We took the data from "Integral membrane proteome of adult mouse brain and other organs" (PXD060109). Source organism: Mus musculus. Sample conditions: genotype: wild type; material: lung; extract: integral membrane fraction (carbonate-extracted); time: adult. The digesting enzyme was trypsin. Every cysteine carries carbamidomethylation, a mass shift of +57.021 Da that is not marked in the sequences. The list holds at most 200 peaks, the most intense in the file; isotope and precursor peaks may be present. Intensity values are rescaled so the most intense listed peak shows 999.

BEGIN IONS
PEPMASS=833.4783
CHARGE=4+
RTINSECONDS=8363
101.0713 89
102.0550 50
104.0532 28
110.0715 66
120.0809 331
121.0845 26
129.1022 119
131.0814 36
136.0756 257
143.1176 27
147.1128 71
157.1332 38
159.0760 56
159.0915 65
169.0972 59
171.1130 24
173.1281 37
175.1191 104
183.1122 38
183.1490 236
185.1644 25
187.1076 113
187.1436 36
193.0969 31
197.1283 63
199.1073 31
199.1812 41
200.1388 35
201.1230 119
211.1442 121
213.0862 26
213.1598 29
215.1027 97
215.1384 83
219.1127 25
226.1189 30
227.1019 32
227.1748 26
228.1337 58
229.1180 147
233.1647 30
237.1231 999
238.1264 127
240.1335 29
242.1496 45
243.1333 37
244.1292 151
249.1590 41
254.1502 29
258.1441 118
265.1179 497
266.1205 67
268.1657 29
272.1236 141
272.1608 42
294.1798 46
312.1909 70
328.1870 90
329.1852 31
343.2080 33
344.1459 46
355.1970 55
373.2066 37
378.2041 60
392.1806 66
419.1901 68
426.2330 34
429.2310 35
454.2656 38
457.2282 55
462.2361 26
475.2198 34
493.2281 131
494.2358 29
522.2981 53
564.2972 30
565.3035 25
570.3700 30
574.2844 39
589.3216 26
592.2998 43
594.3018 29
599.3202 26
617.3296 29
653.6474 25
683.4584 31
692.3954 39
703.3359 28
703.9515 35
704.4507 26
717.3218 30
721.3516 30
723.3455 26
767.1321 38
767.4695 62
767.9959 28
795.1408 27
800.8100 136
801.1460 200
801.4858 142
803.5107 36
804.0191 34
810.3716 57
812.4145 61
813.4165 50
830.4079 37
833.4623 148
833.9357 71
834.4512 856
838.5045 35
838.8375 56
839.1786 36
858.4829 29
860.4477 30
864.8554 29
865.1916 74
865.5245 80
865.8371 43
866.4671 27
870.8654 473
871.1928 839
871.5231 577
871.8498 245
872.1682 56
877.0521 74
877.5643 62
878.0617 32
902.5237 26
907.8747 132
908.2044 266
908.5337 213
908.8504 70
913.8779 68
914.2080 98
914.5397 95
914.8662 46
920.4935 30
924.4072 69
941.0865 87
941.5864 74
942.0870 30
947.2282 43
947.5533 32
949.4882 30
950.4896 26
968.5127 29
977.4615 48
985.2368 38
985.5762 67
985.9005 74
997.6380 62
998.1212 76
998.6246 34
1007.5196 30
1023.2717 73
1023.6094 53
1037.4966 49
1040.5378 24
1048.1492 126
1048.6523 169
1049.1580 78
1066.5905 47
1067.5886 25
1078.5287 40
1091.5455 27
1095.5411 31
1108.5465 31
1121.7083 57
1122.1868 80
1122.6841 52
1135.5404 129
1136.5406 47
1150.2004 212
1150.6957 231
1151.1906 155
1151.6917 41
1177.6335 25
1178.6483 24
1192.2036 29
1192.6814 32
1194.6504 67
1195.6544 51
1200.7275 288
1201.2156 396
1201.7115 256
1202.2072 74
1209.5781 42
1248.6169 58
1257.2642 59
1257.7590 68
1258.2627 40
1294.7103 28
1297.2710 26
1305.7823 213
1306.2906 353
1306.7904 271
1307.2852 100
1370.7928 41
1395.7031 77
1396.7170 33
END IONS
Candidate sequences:
- TYLDVEPITGFTLQFAKRLQVNILVKPAR	very high, 99%
Modifications: none
Molecular formula: C155H252N40O41
Mass error: -0.7 ppm
Intensity explained: 62%
Bonds covered: 19 of 28
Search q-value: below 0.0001
Protein: Platelet glycoprotein 4 (Cd36, Q08857)
Organism: Mus musculus
What each peak is:
  237.12 a2
  871.19 y23³⁺ iso1
  871.52 y23³⁺ iso2
  265.12 b2
  870.87 y23³⁺
  1306.29 y23²⁺ iso1
  120.08 imm F
  1200.73 y21²⁺
  1306.79 y23²⁺ iso2
  136.08 imm Y
  871.85 y23³⁺ iso3
  183.15 internal-PI-CO
  1150.70 y20²⁺ iso1
  1305.78 y23²⁺
  1150.20 y20²⁺
  801.15 y21³⁺ iso1
  1048.65 y18²⁺ iso1
  1151.19 y20²⁺ iso2
  229.12 internal-LD
  801.49 y21³⁺ iso2
  800.81 y21³⁺
  493.23 b4
  238.13 a2 iso1
  1048.15 y18²⁺
  211.14 internal-PI
  201.12 internal-LD-CO
  187.11 internal-DV-CO
  175.12 y1
  1307.29 y23²⁺ iso3
  914.21 y24³⁺ iso1
  215.10 internal-DV
  914.54 y24³⁺ iso2
  328.19 internal-LDV
  101.07 imm Q
  941.09 y16²⁺
  215.14 internal-IT
  1049.16 y18²⁺ iso2
  941.59 y16²⁺ iso1
  877.05 y15²⁺
  312.19 internal-PIT
  1257.76 y22²⁺ iso1
  913.88 y24³⁺
  985.58 y26³⁺ iso1
  266.12 b2 iso1
  392.18 internal-YLD
  197.13 internal-IT-H2O
  997.64 y17²⁺
  767.47 y20³⁺ iso1
  378.20 b3
  1257.26 y22²⁺
  169.10 internal-PA
  228.13 internal-QV
  838.84 y22³⁺ iso1
  159.08 internal-TG
  457.23 internal-LDVE
  102.06 imm E
  344.15 internal-DVE
  914.87 y24³⁺ iso3
  294.18 internal-PIT-H2O
  242.15 internal-LQ
  592.30 b5
  272.16 internal-ITG
  1151.69 y20²⁺ iso3
  199.18 internal-IL-CO
  1258.26 y22²⁺ iso2
  574.28 b5-H2O
  767.13 y20³⁺
  985.24 y26³⁺
  803.51 y14²⁺
  187.14 internal-IT-CO
  131.08 internal-TG-CO
  839.18 y22³⁺ iso2
  200.14 internal-AK
  703.95 y12²⁺
  838.50 y22³⁺
  475.22 b4-H2O
  804.02 y14²⁺ iso1
  343.21 y3
  227.10 internal-EP
  683.46 y6
  199.11 internal-EP-CO
  570.37 y5
  942.09 y16²⁺ iso2
  721.35 b6
  213.16 internal-LV
  617.33 internal-PITGFT
  254.15 internal-ITG-H2O
  494.24 b4 iso1
  1192.20 y21-NH3²⁺
  703.34 b6-H2O
  768.00 y13²⁺
  704.45 y12²⁺ iso1
  121.08 imm F iso1
  1297.27 y23-NH3²⁺
  227.17 internal-IL
  185.16 internal-LV-CO
  219.11 internal-FA